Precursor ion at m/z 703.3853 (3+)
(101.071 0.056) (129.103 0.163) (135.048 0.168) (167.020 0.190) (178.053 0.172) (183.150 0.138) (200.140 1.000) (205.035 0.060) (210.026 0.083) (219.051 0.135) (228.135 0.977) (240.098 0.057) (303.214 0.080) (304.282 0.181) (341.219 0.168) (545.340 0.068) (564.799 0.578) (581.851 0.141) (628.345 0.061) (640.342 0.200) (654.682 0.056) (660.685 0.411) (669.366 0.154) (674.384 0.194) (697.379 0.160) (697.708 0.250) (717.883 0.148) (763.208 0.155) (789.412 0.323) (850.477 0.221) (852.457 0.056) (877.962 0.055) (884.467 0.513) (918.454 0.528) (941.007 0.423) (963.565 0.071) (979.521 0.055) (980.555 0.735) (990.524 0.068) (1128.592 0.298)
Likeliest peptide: NIIPREEKPIEDEIERK, confident, 99%
Modifications: none; Calculated mass: 2107.1273 Da; Cleavages seen: 9 of 16; Protein: AT-rich interactive domain-containing protein 4B (ARID4B, Q4LE39); Position in protein: 446-462; Precursor neutral mass: 2107.134 Da
Labelled peaks: 200.140 is a2; 228.135 is b2; 980.555 is b8; 564.799 is y9++; 918.454 is y7; 884.467 is y14++; 941.007 is y15++; 789.412 is y6; 1128.592 is y9; 697.708 is precursor-NH3+++; 640.342 is PREEK internal; 674.384 is y5; 341.219 is b3; 129.103 is y1-H2O; 697.379 is precursor-H2O+++; 717.883 is b12++; 303.214 is y2; 545.340 is y4; 852.457 is b7

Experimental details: Organism: Homo sapiens. Recorded for this sample: strain: U2OS; material: cells; extract: SUMO-modified peptides enriched; method: Q Exactive HF, fractionated; fraction: fraction 1. enzyme=trypsin. Fragmented using HCD.